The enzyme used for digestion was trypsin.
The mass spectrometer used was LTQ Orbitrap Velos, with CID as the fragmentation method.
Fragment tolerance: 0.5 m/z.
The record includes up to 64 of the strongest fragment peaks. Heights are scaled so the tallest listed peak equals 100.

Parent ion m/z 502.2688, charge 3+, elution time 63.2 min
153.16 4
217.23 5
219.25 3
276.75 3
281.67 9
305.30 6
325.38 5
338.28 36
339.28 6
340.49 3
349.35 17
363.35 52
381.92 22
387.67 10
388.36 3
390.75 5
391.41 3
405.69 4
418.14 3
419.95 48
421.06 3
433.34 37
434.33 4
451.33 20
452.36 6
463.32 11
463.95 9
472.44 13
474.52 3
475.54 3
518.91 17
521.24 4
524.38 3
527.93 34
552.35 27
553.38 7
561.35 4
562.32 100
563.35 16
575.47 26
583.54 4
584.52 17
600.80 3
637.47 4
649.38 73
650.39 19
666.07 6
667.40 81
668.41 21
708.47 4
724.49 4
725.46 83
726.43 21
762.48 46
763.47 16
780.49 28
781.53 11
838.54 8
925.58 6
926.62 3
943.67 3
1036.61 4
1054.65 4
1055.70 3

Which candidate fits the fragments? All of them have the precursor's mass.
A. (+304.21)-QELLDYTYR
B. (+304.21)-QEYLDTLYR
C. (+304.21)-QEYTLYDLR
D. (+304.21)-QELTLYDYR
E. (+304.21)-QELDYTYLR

Option: B; peptide: (+304.21)-QEYLDTLYR. Matched b and y ions: 5 for A, 14 for B, 8 for C, 5 for D and 8 for E.

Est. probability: 0.99
Peak labels:
276.75  y4++
281.67  b2++
338.28  y2
363.35  b3++
381.92  y6-H2O++
390.75  y6++
419.95  b4++
433.34  b1
451.33  y3
452.36  y3 M+1
463.32  y7-H2O++
472.44  y7++
518.91  b6-H2O++
527.93  b6++
552.35  y4
553.38  y4 M+1
562.32  b2
563.35  b2 M+1
575.47  b7-H2O++
584.52  b7++
666.07  b8++
667.40  y5
668.41  y5 M+1
708.47  b3-NH3
725.46  b3
726.43  b3 M+1
780.49  y6
781.53  y6 M+1
838.54  b4
943.67  y7
1036.61  b6-H2O
1054.65  b6
1055.70  b6 M+1